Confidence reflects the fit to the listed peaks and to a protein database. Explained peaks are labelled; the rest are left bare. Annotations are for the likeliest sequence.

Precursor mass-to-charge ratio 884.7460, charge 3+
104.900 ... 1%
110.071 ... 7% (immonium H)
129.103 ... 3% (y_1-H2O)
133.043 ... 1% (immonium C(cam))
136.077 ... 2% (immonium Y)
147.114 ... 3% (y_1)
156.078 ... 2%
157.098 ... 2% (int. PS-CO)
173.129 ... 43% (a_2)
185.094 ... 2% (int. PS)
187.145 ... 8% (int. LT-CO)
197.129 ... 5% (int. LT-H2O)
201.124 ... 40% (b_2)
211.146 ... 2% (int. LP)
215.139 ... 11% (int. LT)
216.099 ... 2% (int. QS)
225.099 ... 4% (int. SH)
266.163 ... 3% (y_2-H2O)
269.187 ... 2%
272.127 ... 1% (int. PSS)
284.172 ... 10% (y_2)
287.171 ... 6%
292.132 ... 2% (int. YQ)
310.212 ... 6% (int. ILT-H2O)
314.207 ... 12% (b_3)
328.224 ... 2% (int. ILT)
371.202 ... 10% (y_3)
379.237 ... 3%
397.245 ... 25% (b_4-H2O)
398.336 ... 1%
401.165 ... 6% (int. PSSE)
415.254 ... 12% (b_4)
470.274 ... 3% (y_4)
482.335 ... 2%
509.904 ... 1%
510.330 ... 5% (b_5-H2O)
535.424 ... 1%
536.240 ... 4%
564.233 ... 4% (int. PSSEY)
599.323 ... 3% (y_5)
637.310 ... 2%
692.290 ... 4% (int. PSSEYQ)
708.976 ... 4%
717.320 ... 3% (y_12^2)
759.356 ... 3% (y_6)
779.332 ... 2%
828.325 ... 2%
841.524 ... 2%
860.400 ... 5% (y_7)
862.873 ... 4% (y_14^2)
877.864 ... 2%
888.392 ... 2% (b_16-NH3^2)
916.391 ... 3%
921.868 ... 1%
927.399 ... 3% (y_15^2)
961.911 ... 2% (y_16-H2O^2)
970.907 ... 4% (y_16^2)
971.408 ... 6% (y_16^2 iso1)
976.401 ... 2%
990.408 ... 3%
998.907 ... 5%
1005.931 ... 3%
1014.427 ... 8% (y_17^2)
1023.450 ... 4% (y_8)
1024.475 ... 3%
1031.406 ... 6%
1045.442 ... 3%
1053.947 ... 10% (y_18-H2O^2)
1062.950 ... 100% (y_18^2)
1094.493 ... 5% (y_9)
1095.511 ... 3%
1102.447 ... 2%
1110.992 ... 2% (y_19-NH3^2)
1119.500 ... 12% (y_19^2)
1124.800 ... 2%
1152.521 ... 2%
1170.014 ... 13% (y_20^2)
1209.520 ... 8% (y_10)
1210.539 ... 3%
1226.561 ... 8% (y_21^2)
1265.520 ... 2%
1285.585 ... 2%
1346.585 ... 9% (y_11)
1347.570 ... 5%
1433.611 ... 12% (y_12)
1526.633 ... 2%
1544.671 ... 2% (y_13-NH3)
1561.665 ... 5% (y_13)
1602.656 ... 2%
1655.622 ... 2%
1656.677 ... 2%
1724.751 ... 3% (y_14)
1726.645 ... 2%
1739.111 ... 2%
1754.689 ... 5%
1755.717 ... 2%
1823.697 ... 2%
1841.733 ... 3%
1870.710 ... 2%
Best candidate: SILTLPSSEYQSHDAYTC[Carbamidomethyl]EVSHK (confidence 99%)
Modifications: carbamidomethylation on C18
Precursor mass error: -0.4 ppm
Matched intensity: 81%
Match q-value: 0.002
Precursor neutral mass: 2651.216 Da
Order not fixed by the main ion series: S1-I2

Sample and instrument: Proteins were cut into peptides with trypsin. Measurements were performed with LTQ Orbitrap Elite as the instrument.